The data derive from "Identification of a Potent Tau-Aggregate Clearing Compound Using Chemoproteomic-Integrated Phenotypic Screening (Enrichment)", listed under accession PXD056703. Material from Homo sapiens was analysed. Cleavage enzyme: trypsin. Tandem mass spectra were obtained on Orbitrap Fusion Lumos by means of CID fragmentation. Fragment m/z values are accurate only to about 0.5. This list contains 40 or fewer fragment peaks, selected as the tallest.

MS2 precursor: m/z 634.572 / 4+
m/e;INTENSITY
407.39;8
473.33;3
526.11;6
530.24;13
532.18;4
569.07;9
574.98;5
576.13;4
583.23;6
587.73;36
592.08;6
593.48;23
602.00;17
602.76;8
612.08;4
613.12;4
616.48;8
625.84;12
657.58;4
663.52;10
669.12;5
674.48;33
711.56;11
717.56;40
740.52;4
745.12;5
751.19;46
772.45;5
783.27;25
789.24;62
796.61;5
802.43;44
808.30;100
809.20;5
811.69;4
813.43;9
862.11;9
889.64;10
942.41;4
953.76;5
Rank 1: IGNTEDGAPHK[TMT6plex]EDEPSVGQVAR (almost certain, 99%)
Mods: a TMT 6/10/11-plex tag on K11 | Monoisotopic mass: 2534.2564 Da | Share of listed intensity explained: 55% | Backbone bonds with an ion: 11 of 21 | From protein: (E3-independent) E2 ubiquitin-conjugating enzyme (UBE2O, Q9C0C9) | Location: 662-683 | Taxon: Homo sapiens | Observed mass: 2534.259 Da
Explained peaks: y4 473.33, y5 530.24, y8 813.43, y8++ 407.39, y9 942.41, y12++ 772.45, y14++ 889.64, y17+++ 674.48, y18+++ 717.56, y19+++ 751.19, y20+++ 789.24, y21+++ 808.30, b14++ 862.11